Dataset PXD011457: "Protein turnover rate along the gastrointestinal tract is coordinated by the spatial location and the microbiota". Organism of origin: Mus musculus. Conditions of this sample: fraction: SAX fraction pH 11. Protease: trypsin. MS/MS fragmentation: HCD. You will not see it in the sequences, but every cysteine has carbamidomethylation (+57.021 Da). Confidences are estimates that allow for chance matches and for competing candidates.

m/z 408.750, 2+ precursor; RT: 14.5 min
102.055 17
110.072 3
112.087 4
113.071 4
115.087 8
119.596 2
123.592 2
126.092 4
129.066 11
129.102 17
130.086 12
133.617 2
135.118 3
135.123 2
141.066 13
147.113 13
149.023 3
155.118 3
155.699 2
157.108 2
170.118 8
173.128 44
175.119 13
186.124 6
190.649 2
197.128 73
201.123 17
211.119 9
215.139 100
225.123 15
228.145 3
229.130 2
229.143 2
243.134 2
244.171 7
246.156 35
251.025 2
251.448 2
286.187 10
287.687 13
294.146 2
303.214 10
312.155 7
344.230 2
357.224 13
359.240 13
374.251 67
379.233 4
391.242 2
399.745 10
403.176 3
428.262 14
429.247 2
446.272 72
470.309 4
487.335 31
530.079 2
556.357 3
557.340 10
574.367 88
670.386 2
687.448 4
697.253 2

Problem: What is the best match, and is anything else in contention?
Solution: ELSLARK
ID confidence: almost certain

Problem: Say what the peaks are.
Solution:
ion	m/z
y1	147.113
y2	303.214
y3	374.251
y4	487.335
y4++	244.171
y5	574.367
y5++	287.687
y6	687.448
y6++	344.230
b2	243.134
b6	670.386
y1-H2O	129.102
y1-NH3	130.086
y2-NH3	286.187
y3-NH3	357.224
y4-NH3	470.309
y5-H2O	556.357
y5-NH3	557.340
b2-H2O	225.123
b3-H2O	312.155
a1	102.055
a2	215.139
p-H2O++	399.745
internal LS-CO	173.128
internal LS	201.123
internal AR	228.145
internal SLAR	428.262
imm(R-NH3)	112.087

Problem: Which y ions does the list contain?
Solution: y1, y2, y3, y4, y5 and y6.

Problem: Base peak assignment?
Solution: m/z 215.139 = a2; the first 2 residues (EL), charge 1+, minus CO.

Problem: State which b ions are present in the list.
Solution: b2 and b6.

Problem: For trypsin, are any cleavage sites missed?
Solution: 1: after R6.